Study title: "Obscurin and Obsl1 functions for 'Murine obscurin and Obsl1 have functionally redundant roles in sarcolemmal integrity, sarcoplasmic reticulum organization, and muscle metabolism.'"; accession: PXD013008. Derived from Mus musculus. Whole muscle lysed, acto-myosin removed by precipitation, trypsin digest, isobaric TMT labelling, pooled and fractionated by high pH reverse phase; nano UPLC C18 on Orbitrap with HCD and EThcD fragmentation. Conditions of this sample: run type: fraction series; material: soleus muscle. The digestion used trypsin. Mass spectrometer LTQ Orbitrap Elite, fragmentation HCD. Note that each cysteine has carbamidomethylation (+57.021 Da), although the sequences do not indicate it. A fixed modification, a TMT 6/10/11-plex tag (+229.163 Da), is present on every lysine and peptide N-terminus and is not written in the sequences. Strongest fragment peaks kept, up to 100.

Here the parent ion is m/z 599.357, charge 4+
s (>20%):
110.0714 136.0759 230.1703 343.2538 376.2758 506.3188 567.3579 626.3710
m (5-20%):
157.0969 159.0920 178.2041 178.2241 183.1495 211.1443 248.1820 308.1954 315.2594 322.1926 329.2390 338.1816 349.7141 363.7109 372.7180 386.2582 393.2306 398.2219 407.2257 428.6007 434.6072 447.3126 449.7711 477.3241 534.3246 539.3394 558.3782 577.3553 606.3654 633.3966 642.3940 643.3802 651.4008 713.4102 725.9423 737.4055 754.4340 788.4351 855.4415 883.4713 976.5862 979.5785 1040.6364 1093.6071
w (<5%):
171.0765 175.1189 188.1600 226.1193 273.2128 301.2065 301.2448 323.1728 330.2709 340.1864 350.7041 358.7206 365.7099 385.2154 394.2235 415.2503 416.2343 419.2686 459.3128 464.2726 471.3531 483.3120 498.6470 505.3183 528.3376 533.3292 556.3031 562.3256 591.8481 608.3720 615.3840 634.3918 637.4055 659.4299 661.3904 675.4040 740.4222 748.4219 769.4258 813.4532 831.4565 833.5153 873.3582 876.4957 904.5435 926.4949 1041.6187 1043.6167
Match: IYHTSIKPLEQSYK, 0.99
Chemical formula: C103[13C]12H183N22[15N]3O29; Monoisotopic mass: 2393.3927 Da; Intensity explained: 47%; Bonds covered: 12 of 13; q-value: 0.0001; From protein: Sarcalumenin (Srl, Q7TQ48); Residues: 62-75; Species: Mus musculus; Observed mass: 2393.399 Da; Order not shown by the fragments: P8-L9
What each peak is: Imm-H (110.0714) | Imm-Y (136.0759) | cleaved tag (230.1703) | a1 (315.2594) | b3²⁺ (322.1926) | PLE internal (340.1864) | b1 (343.2538) | b4-H2O²⁺ (363.7109) | b4²⁺ (372.7180) | y1 (376.2758) | b5-H2O²⁺ (407.2257) | b5²⁺ (416.2343) | b7³⁺ (434.6072) | b2 (506.3188) | y2 (539.3394) | SIK internal (558.3782) | y3-H2O (608.3720) | a3 (615.3840) | y3 (626.3710) | b7-H2O²⁺ (642.3940) | b3 (643.3802) | b7²⁺ (651.4008) | TSIK internal (659.4299) | y8²⁺ (725.9423) | y4-NH3 (737.4055) | y4 (754.4340) | b5-H2O (813.4532) | b5 (831.4565) | b11-NH3²⁺ (876.4957) | y5 (883.4713) | y7 (1093.6071)